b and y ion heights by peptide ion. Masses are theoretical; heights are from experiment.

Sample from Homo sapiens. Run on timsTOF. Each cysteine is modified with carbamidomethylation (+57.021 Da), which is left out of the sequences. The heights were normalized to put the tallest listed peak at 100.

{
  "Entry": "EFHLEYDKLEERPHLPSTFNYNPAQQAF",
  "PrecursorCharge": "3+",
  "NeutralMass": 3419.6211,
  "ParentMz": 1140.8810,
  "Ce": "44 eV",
  "peak_list": {"414.177": [100, "b3"],"493.241": [90, "y4"],"527.261": [68, "b4"],"656.304": [12, "b5"],"661.330": [95, "y6"],"775.373": [69, "y7"],"934.394": [85, "b7"],"1062.489": [94, "b8"]}
}

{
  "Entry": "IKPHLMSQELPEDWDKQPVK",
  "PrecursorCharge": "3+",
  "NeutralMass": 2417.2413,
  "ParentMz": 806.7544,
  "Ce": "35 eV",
  "peak_list": {"300.197": [61, "y5^2"],"339.239": [23, "b3"],"343.234": [45, "y3"],"450.751": [27, "y7^2"],"468.260": [3, "b8^2"],"471.293": [19, "y4"],"476.298": [29, "b4"],"508.264": [37, "y8^2"],"532.781": [51, "b9^2"],"572.785": [24, "y9^2"],"589.324": [87, "b10^2"],"589.382": [19, "b5"],"599.388": [46, "y5"],"621.312": [100, "y10^2"],"637.850": [28, "b11^2"],"677.854": [19, "y11^2"],"702.371": [29, "b12^2"],"714.414": [23, "y6"],"720.423": [16, "b6"],"742.375": [46, "y12^2"],"759.885": [29, "b13^2"],"806.404": [16, "y13^2"],"807.455": [7, "b7"],"849.920": [37, "y14^2"],"852.924": [13, "b14^2"],"900.494": [14, "y7"],"910.438": [26, "b15^2"],"915.441": [37, "y15^2"],"935.513": [14, "b8"],"971.983": [34, "y16^2"],"974.485": [26, "b16^2"],"1015.521": [17, "y8"],"1038.515": [43, "b17^2"],"1040.512": [31, "y17^2"],"1064.556": [25, "b9"],"1089.038": [94, "y18^2"],"1136.575": [20, "b19^2"],"1144.563": [14, "y9"],"1177.640": [16, "b10"],"1241.616": [14, "y10"]}
}

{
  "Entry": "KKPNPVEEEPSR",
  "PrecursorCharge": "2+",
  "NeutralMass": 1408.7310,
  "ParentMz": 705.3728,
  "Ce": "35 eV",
  "peak_list": {"257.197": [57, "b2"],"359.204": [38, "y3"],"468.293": [35, "b4"],"488.246": [31, "y4"],"617.289": [47, "y5"],"746.332": [47, "y6"],"922.499": [56, "b8"],"942.453": [100, "y8"],"1051.542": [47, "b9"],"1056.496": [34, "y9"],"1153.548": [25, "y10"]}
}

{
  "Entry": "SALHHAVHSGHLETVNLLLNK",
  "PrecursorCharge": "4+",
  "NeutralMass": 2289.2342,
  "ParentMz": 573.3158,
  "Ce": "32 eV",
  "peak_list": {"261.156": [75, "y2"],"272.160": [41, "b3"],"309.161": [100, "b6^2"],"374.240": [70, "y3"],"409.219": [59, "b4"],"427.225": [31, "b8^2"],"487.324": [74, "y4"],"546.278": [9, "b5"],"567.781": [67, "b11^2"],"617.315": [68, "b6"],"624.323": [70, "b12^2"],"647.380": [50, "y11^2"],"688.845": [52, "b13^2"],"714.451": [25, "y6"],"716.384": [32, "b7"],"739.368": [71, "b14^2"],"813.519": [52, "y7"],"845.924": [58, "b16^2"],"902.466": [26, "b17^2"],"941.518": [9, "y17^2"],"997.496": [23, "b10"],"1015.550": [17, "b19^2"],"1134.555": [31, "b11"]}
}

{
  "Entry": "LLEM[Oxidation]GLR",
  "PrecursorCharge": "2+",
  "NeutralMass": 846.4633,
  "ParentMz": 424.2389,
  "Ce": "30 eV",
  "peak_list": {"345.224": [68, "y3"],"492.260": [52, "y4"],"503.253": [55, "b4"],"560.275": [100, "b5"],"673.359": [49, "b6"],"734.387": [70, "y6"]}
}

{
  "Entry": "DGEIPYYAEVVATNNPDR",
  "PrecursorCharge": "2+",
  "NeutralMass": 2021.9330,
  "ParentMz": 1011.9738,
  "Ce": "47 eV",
  "peak_list": {"501.242": [66, "y4"],"615.284": [69, "y5"],"716.332": [68, "y6"],"787.369": [37, "y7"],"886.438": [100, "y8"],"1137.510": [50, "b10"],"1236.578": [17, "b11"]}
}

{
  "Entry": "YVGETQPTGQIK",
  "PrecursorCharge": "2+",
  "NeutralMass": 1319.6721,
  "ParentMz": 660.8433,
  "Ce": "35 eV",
  "peak_list": {"263.139": [22, "b2"],"320.160": [18, "b3"],"445.277": [9, "y4"],"449.203": [13, "b4"],"546.325": [23, "y5"],"550.251": [13, "b5"],"643.377": [100, "y6"],"678.309": [8, "b6"],"771.436": [14, "y7"],"872.484": [29, "y8"],"933.431": [10, "b9"],"1001.526": [10, "y9"],"1058.548": [66, "y10"],"1061.490": [15, "b10"],"1157.616": [25, "y11"]}
}

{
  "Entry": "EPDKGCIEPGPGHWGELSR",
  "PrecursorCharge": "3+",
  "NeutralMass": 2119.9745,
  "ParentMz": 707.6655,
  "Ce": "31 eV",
  "peak_list": {"442.722": [50, "y7^2"],"504.278": [33, "y4"],"519.759": [57, "y9^2"],"542.242": [41, "b10^2"],"561.299": [56, "y5"],"596.797": [45, "y11^2"],"687.809": [60, "b13^2"],"747.378": [47, "y6"],"780.849": [44, "b14^2"],"826.386": [100, "y15^2"],"884.437": [35, "y7"],"929.403": [38, "b8"],"930.423": [19, "b17^2"],"941.459": [32, "y8"],"1038.512": [24, "y9"]}
}

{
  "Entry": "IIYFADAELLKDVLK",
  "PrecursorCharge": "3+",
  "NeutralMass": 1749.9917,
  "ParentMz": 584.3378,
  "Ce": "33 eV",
  "peak_list": {"474.292": [47, "y4"],"602.387": [42, "y5"],"681.387": [80, "y12^2"],"715.471": [40, "y6"],"762.919": [100, "y13^2"],"819.461": [67, "y14^2"],"828.555": [62, "y7"],"957.598": [54, "y8"]}
}